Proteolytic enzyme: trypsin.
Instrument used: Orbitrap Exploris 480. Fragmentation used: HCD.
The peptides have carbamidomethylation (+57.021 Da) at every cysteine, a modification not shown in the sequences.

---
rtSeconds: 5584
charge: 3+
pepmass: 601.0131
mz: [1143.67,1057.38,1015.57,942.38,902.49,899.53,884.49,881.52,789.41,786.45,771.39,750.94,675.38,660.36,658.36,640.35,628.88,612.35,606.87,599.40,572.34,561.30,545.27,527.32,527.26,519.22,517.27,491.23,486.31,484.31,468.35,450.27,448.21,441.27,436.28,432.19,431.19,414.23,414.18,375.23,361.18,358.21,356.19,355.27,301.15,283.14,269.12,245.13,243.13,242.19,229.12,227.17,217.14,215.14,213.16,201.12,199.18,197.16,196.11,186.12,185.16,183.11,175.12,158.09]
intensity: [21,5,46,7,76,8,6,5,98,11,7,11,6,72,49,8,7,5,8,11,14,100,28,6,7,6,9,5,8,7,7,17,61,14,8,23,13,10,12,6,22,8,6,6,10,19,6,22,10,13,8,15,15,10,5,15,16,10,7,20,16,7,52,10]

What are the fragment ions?
ion	m/z
y1	175.12
y3	361.18
y4	448.21
y5	561.30
y6	660.36
y7	789.41
y8	902.49
y9	1015.57
b7	786.45
b8	899.53
b8++	450.27
y1-NH3	158.09
y4-NH3	431.19
y7-H2O	771.39
y8-H2O	884.49
b8-H2O	881.52
b8-H2O++	441.27
b11-NH3++	612.35
int(IS-H2O)	183.11
int(VI-CO)	185.16
int(LL-CO)	199.18
int(IS)	201.12
int(VI)	213.16
int(LE-CO)	215.14
int(LL)	227.17
int(EV)	229.12
int(LK)	242.19
int(LE)	243.13
int(LKL)	355.27

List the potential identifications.
NGLKLM[+15.9949]LLLEVISGER [0.99]

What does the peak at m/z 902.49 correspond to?
The ion y8 gives the peak at m/z 902.49; it corresponds to the last 8 residues (LEVISGER), charge 1+.

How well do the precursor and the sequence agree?
Theory gives m/z 601.0132; the error is then -0.2 ppm.

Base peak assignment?
That's y5 at m/z 561.30, in other words the last 5 residues (ISGER), charge 1+.